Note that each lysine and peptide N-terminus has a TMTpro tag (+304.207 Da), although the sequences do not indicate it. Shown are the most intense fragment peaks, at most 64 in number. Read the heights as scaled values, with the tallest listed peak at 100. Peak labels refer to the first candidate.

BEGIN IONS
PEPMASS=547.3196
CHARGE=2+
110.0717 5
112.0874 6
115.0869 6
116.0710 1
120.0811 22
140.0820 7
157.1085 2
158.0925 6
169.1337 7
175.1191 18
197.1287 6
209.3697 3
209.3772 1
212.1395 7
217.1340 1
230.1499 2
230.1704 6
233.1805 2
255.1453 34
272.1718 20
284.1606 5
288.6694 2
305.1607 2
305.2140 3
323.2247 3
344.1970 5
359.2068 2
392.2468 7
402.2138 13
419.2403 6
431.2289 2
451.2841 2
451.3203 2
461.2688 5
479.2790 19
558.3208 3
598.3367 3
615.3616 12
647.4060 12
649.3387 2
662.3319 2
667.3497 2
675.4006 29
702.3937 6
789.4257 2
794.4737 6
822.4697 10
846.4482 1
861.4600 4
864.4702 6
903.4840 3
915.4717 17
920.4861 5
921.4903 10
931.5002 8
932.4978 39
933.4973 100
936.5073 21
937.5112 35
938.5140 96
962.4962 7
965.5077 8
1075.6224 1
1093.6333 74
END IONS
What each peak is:
- 175.1191: y1
- 272.1718: y2
- 419.2403: y3
- 615.3616: y5
- 702.3937: y6
- 392.2468: b1
- 479.2790: b2
- 675.4006: b4
- 822.4697: b5
- 157.1085: y1-H2O
- 158.0925: y1-NH3
- 255.1453: y2-NH3
- 402.2138: y3-NH3
- 598.3367: y5-NH3
- 461.2688: b2-H2O
- 558.3208: b3-H2O
- 451.2841: a2
- 647.4060: a4
- 794.4737: a5
- 1093.6333: prec
- 284.1606: SPV internal
- 344.1970: PVF internal
- 431.2289: SPVF internal
- 112.0874: imm R-NH3
- 120.0811: imm F
- 305.2140: cleaved tag
Top candidate: SSPVFPR - 0.98
PTMs: only the fixed ones
Elemental formula: C44[13C]7H81N11[15N]2O13
Bond coverage: 5 of 6
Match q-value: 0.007
Observed mass: 1092.625 Da
Peptide ends: one end was not made by the enzyme

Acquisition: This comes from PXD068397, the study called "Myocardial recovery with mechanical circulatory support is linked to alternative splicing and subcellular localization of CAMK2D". Material from Homo sapiens was analysed. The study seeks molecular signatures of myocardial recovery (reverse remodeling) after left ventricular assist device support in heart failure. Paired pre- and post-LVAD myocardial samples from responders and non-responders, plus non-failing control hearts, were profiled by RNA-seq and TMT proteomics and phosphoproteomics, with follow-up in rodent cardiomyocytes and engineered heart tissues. For digestion, trypsin was used. The mass spectrometer used for acquisition was Q Exactive HF-X. Fragment m/z values are singly charged equivalents where a charge could be assigned, and as recorded otherwise.